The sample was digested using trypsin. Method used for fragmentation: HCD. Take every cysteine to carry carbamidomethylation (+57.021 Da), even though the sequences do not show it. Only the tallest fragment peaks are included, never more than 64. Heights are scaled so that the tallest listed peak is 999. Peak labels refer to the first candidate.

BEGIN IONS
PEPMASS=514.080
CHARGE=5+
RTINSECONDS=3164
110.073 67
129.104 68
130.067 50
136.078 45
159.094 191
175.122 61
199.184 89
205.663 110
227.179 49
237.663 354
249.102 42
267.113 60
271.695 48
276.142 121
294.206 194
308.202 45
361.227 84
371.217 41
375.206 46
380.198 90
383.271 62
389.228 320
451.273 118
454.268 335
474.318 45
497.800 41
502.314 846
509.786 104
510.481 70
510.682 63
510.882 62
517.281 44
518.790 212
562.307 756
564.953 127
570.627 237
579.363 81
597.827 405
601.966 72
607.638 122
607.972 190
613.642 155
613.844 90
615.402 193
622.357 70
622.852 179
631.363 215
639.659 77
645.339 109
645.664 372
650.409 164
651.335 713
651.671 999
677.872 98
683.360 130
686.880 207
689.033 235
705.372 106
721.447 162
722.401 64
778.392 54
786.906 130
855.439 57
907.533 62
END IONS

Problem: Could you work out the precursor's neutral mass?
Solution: It is 2565.364 Da, since (m/z − 1.00728) × 5 gives that value.

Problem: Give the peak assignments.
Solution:
175.122  y1
451.273  y3
650.409  y5
721.447  y6
361.227  y6^2
907.533  y7
454.268  y7^2
518.790  y8^2
562.307  y9^2
375.206  y9^3
597.827  y10^2
705.372  y12^2
786.906  y13^2
855.439  y14^2
570.627  y14^3
613.642  y15^3
651.335  y16^3
689.033  y17^3
276.142  b2
389.228  b3
502.314  b4
615.402  b5
308.202  b5^2
497.800  b8^2
622.852  b10^2
686.880  b11^2
722.401  b12^2
509.786  y8-H2O^2
778.392  y13-NH3^2
371.217  b3-H2O
613.844  b10-H2O^2
677.872  b11-H2O^2
474.318  a4
510.481  precursor-H2O^5
510.682  precursor-NH3^5
199.184  int(LI-CO)
227.179  int(LI)
249.102  int(EH-H2O)
267.113  int(EH)
380.198  int(LEH)
110.073  imm H
136.078  imm Y
159.094  imm W
510.882  precursor-NH3^5 13C
651.671  y16^3 13C

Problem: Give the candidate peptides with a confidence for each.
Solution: M(+15.99)KLIILEHYSQASEWAAKYIR (high)

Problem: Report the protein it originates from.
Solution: Glucosamine-6-phosphate deaminase 1 (GNPDA1, P46926), residues 1 to 21.